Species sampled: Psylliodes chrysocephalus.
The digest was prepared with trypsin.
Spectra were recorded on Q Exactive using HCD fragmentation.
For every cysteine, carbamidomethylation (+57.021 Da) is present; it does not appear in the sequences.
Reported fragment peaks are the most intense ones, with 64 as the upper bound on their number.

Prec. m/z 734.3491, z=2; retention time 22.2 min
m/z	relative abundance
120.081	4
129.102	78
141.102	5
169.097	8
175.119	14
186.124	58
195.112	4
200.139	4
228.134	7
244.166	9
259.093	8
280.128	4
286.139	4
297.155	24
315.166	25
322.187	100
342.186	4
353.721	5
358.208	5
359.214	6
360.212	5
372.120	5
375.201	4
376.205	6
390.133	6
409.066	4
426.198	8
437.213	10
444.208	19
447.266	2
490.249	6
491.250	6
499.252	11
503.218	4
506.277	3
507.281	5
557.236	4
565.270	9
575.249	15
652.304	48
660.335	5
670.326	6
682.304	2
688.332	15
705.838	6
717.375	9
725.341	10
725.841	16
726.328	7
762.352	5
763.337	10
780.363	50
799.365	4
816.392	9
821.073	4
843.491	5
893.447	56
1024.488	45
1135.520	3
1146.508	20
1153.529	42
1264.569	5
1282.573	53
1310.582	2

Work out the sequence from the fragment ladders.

Precursor: m/z 734.3491; charge: 2+; neutral mass: 1466.684 Da.

Beginning at water plus a proton (19.018), read the y ions from the C-terminus:
y1 175.119: +156.101 = R
y2 322.187: +147.068 = F
y3 437.213: +115.026 = D
y4 565.270: +128.057 = Q
y5 652.304: +87.034 = S
y6 780.363: +128.059 = Q
y7 893.447: +113.084 = L/I
y8 1024.488: +131.041 = M
y9 1153.529: +129.041 = E
y10 1282.573: +129.044 = E
Beyond the last y ion, up to the whole peptide (MH+): 185.12 = a gap (could be G + K, in either order)

The b ladder begins at 1.007 (a proton) and is read from the N-terminus:
b2 186.124: +185.117 = a gap (could be G + K, in either order)
b3 315.166: +129.042 = E
b4 444.208: +129.042 = E
b5 575.249: +131.041 = M
b6 688.332: +113.083 = L/I
b7 816.392: +128.060 = Q
b? 1146.508: +330.116 = residues left unassigned
End of the b ladder to MH+ - H2O: 303.17 = a gap (could be F + R, in either order)

These steps get as far as (185.117 Da)EEMLQSQDFR, leaving the gaps open. Mass does not tell L from I, so L stands for either.

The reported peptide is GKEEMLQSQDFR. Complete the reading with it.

GK accounts for the 185.117 gap (calc. 185.116).
Total: 1466.682 Da calculated, 1466.684 Da from the precursor.

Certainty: confident, 99%
Ions assigned:
  120.081 F immonium
  169.097 b_2-NH3
  175.119 y_1
  186.124 b_2
  259.093 int(EE)
  297.155 b_3-H2O
  315.166 b_3
  322.187 y_2
  372.120 int(EEM-H2O)
  390.133 int(EEM)
  426.198 b_4-H2O
  437.213 y_3
  444.208 b_4
  503.218 int(EEML)
  557.236 b_5-H2O
  565.270 y_4
  575.249 b_5
  652.304 y_5
  660.335 a_6
  670.326 b_6-H2O
  688.332 b_6
  705.838 y_11 2+
  725.341 prec-H2O 2+
  725.841 prec-NH3 2+
  762.352 y_6-H2O
  763.337 y_6-NH3
  780.363 y_6
  799.365 b_7-NH3
  816.392 b_7
  893.447 y_7
  1024.488 y_8
  1135.520 y_9-H2O
  1146.508 b_10
  1153.529 y_9
  1264.569 y_10-H2O
  1282.573 y_10